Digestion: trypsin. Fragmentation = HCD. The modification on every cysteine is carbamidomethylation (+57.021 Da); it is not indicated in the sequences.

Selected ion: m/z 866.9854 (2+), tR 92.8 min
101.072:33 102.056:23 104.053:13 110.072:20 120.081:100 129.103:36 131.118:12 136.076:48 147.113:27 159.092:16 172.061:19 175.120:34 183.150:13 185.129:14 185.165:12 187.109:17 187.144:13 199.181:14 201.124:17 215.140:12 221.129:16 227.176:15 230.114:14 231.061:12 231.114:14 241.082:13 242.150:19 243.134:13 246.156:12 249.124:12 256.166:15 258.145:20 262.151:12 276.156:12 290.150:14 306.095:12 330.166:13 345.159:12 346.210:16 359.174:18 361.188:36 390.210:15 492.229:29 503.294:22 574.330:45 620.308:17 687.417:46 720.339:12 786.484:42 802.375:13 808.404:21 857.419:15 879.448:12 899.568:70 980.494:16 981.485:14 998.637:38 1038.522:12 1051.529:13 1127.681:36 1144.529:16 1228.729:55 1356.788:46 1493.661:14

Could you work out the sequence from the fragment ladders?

With a charge of 2+, the precursor at m/z 866.9854 amounts to 1731.956 Da as a neutral molecule.

y ladder, read from the C-terminal end, beginning with water plus a proton (19.018):
y1 175.120: +156.102 = R
y2 262.151: +87.031 = S
y3 390.210: +128.059 = Q
y4 503.294: +113.084 = L/I
y5 574.330: +71.036 = A
y6 687.417: +113.087 = L/I
y7 786.484: +99.067 = V
y8 899.568: +113.084 = L/I
y9 998.637: +99.069 = V
y10 1127.681: +129.044 = E
y11 1228.729: +101.048 = T
y 1356.788: +128.059 = a gap (could be Q, or A + G, in either order)
MH+ - last y ion: 376.18 = a gap that this step does not resolve

Sequence with mass gaps: <376.18><128.059>TEVLVLALQSR. Any L could be I.

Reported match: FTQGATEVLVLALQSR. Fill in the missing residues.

FTQ weighs 376.175, for the gap of 376.18.
GA weighs 128.059, for the gap of 128.059.
Total: 1731.952 Da calculated, 1731.956 Da from the precursor.

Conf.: 0.99
Assignments: 101.072 imm. Q | 102.056 imm. E | 120.081 imm. F | 175.120 y1 | 185.129 internal LA | 221.129 a2 | 230.114 internal TQ | 231.114 b2-H2O | 242.150 internal LQ | 249.124 b2 | 262.151 y2 | 330.166 internal TEV | 359.174 b3-H2O | 390.210 y3 | 503.294 y4 | 574.330 y5 | 687.417 y6 | 786.484 y7 | 899.568 y8 | 998.637 y9 | 1127.681 y10 | 1228.729 y11 | 1356.788 y13